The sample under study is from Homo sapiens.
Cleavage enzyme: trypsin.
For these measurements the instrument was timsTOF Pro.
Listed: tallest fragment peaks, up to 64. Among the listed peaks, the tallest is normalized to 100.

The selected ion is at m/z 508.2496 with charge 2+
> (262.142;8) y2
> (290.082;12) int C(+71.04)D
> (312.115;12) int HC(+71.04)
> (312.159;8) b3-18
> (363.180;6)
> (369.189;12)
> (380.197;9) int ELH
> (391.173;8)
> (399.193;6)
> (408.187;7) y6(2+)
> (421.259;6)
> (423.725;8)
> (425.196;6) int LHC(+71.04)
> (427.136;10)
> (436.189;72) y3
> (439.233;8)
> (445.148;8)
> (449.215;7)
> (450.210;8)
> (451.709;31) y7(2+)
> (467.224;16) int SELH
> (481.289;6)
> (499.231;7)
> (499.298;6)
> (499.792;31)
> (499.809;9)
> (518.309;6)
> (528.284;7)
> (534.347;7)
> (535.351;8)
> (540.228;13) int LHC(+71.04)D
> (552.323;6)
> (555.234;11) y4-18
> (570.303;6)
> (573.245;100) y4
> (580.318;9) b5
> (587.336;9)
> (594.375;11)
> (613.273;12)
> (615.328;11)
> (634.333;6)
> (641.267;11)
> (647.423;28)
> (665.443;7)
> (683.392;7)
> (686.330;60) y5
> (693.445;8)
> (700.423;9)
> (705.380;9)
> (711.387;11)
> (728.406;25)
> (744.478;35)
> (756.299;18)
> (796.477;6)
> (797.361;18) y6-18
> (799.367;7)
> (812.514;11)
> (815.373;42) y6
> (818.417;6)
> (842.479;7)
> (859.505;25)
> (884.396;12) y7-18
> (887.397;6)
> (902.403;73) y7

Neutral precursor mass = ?
1014.485 Da = 2 × (m/z − 1.00728).

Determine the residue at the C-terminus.
Lysine, K.

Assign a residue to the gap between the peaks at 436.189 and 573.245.
The observed gap, 137.056, agrees with the residue mass of histidine (H), 137.059.

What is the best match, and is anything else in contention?
LSELHC(+71.04)DK - 99%